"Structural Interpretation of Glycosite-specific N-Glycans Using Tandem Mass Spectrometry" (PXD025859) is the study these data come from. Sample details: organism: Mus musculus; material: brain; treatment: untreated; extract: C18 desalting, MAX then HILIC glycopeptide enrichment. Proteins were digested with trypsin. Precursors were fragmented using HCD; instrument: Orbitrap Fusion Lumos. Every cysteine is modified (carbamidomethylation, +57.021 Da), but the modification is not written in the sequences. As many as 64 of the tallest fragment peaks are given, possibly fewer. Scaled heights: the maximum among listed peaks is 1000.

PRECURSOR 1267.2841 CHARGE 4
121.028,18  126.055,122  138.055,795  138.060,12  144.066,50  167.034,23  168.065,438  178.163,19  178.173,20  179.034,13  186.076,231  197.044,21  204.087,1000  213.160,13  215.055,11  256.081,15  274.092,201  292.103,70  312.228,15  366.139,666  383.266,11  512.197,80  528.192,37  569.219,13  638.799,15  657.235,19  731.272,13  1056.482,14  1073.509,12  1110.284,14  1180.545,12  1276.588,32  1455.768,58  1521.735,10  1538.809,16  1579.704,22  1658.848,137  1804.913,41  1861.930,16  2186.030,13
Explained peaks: 138.055 ox HexNAc fragment, 144.066 ox HexNAc fragment, 168.065 ox HexNAc-2H2O, 186.076 ox HexNAc-H2O, 204.087 ox HexNAc, 213.160 b2, 274.092 ox NeuAc-H2O, 292.103 ox NeuAc, 312.228 b3, 366.139 ox HexHexNAc, 383.266 b4, 512.197 ox HexHexNAcFuc, 528.192 ox Hex2HexNAc, 657.235 ox HexHexNAcNeuAc, 1056.482 y10-17, 1073.509 y10, 1455.768 Y0, 1658.848 Y1, 1804.913 Y1+Fuc, 1861.930 Y2, 2186.030 Y4
First choice: VLVAPPSEEANTTK plus an N-glycan near 3609 Da; its composition is open, taking the precursor as the M+1 isotope peak (90%)